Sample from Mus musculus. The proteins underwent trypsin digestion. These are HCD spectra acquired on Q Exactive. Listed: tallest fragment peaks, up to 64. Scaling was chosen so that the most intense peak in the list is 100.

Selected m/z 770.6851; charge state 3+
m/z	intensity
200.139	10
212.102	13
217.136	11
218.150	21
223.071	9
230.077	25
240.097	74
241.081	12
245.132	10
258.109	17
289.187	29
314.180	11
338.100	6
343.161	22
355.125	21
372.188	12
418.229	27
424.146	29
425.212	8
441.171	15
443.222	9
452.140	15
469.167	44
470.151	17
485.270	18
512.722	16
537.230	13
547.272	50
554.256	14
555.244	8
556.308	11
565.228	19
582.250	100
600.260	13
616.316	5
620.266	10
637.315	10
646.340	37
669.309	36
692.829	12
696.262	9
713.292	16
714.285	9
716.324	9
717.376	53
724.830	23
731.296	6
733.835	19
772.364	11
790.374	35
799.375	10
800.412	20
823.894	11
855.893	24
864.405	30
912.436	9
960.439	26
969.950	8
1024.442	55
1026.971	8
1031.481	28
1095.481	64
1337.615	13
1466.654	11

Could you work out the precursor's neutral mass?
In daltons, 2309.033, from (m/z − 1.00728) × 3.

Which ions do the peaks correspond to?
200.139 -> y2-H2O+, 217.136 -> int. LM-CO, 218.150 -> y2+, 230.077 -> int. DN, 240.097 -> b2-H2O+, 241.081 -> b2-NH3+, 245.132 -> int. LM, 258.109 -> b2+, 289.187 -> y3+, 314.180 -> int. K[GG]A, 343.161 -> int. DNL, 355.125 -> b3-H2O+, 372.188 -> int. EK[GG], 418.229 -> y4+, 425.212 -> int. EK[GG]A-H2O, 443.222 -> int. EK[GG]A, 469.167 -> b4-H2O+, 470.151 -> b4-NH3+, 485.270 -> int. LEK[GG], 512.722 -> y9++, 547.272 -> y5+, 556.308 -> int. LEK[GG]A, 582.250 -> b5-H2O+, 600.260 -> b5+, 637.315 -> y11-CH4SO++, 646.340 -> y6+, 669.309 -> y11++, 713.292 -> b6-H2O+, 714.285 -> b6-NH3+, 717.376 -> y7+, 724.830 -> y12-H2O++, 731.296 -> b6+, 733.835 -> y12++, 790.374 -> y13++, 800.412 -> y8-CH4SO+, 823.894 -> y14-CH4SO++, 855.893 -> y14++, 864.405 -> y8+, 912.436 -> y15++, 960.439 -> y16-H2O++, 1024.442 -> y9+, 1026.971 -> y17++, 1031.481 -> y10-CH4SO+, 1095.481 -> y10+, 1337.615 -> y11+, 1466.654 -> y12+

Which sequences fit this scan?
EQDNLMLEK[GG]AC[Carbamidomethyl]M[Oxidation]AVEEAAK - confident

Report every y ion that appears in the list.
y2, y3, y4, y5, y6, y7, y8, y9, y10, y11, y12, y13, y14, y15 and y17.

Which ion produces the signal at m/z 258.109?
At m/z 258.109 the ion is b2+, which denotes the first 2 residues (EQ), charge 1+.

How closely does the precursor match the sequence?
The theoretical value, m/z 770.6852, yields a relative error of -0.1 ppm.

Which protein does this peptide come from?
Zinc finger SWIM domain-containing protein 8 (Zswim8, Q3UHH1), residues 1389 to 1407.